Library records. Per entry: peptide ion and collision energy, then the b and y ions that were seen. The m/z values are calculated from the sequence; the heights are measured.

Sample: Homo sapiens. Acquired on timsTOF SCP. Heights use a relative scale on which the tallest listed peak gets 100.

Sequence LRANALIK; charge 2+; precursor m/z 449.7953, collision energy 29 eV
455.272 16 b4
526.310 56 b5
558.361 47 y5
629.398 25 y6
639.394 100 b6
752.478 32 b7

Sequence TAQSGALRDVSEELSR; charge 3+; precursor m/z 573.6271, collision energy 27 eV
633.320 100 y5
637.839 80 y11(2+)
709.865 92 y13(2+)
729.365 66 b14(2+)
773.895 93 y14(2+)
809.413 96 y15(2+)
900.453 7 b9

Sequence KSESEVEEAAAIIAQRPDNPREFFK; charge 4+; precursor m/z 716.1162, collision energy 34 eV
281.129 29 b5(2+)
294.181 30 y2
330.664 29 b6(2+)
345.177 19 b3
395.185 60 b7(2+)
459.706 88 b8(2+)
469.248 24 y7(2+)
495.225 70 b9(2+)
530.743 62 b10(2+)
561.251 76 b5
566.262 44 b11(2+)
570.292 24 y4
622.804 19 b12(2+)
653.339 23 y10(2+)
660.320 34 b6
679.346 23 b13(2+)
714.864 5 b14(2+)
717.368 63 y11(2+)
752.886 53 y12(2+)
789.362 52 b7
809.428 100 y13(2+)
823.446 21 y6
856.944 33 b16(2+)
865.970 75 y14(2+)
901.489 34 y15(2+)
918.405 91 b8
937.008 56 y16(2+)
937.489 13 y7
962.984 24 b18(2+)
972.526 53 y17(2+)
989.442 14 b9
1037.047 20 y18(2+)
1052.516 12 y8
1060.479 12 b10
1101.569 20 y19(2+)
1131.516 43 b11
1149.569 13 y9
1151.103 19 y20(2+)
1244.600 11 b12
1259.140 22 y22(2+)

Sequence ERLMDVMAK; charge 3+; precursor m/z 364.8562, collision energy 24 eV
349.190 76 y3
399.235 66 b3
448.259 79 y4
530.276 54 b4
563.286 100 y5
645.302 91 b5
744.371 65 b6

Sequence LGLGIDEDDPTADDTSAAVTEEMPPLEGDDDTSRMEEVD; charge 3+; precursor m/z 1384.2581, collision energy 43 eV
362.156 30 y3
454.302 19 b5
491.198 23 y4
569.329 21 b6
622.239 25 y5
778.340 21 y6
813.399 28 b8
902.881 100 y16(2+)
928.426 20 b9
966.420 3 y8
968.401 19 y17(2+)
1032.922 25 y18(2+)
1081.447 34 y9
1097.444 20 y19(2+)
1147.967 36 y20(2+)
1197.502 29 y21(2+)
1197.563 16 b12
1233.020 18 y22(2+)
1312.055 24 y24(2+)
1368.522 13 y12
1427.617 15 b14
1477.605 18 y27(2+)
1610.649 11 y14
1615.697 25 b16